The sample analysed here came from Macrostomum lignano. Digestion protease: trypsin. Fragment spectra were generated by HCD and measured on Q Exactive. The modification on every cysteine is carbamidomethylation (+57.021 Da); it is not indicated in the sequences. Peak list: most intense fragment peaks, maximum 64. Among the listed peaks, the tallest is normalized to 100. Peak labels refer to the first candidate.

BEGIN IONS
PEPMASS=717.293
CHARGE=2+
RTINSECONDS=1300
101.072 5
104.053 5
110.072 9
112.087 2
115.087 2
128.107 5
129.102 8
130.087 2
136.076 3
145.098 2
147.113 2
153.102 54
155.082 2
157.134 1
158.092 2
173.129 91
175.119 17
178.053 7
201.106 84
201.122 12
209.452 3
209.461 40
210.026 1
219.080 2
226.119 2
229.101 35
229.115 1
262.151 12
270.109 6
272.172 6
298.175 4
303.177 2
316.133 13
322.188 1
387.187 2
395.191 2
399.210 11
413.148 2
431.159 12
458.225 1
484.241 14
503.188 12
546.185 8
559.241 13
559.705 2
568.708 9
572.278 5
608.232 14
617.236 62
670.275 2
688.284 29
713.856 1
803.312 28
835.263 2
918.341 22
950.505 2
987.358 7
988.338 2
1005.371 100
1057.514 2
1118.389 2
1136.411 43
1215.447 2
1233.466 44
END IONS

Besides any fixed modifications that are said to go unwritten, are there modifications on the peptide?
No reportable modification.

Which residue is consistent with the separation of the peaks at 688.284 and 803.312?
A gap of 115.028 fits aspartate (D), residue mass 115.027.

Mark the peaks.
104.053,imm. M
110.072,imm. H
112.087,imm. R-NH3
158.092,y1-NH3
173.129,a2
175.119,y1
201.106,int. PM-CO
201.122,b2
219.080,int. MS
229.101,int. PM
262.151,y2
298.175,b3
316.133,int. PMS
399.210,y3
431.159,int. PMSD
503.188,y8²⁺
546.185,int. PMSDD
559.241,y4
559.705,y9-H2O²⁺
568.708,y9²⁺
608.232,y10-H2O²⁺
617.236,y10²⁺
670.275,y5-H2O
688.284,y5
803.312,y6
918.341,y7
987.358,y8-H2O
988.338,y8-NH3
1005.371,y8
1136.411,y9
1215.447,y10-H2O
1233.466,y10

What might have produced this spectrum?
SIPMSDDECHSR
Confidence: confident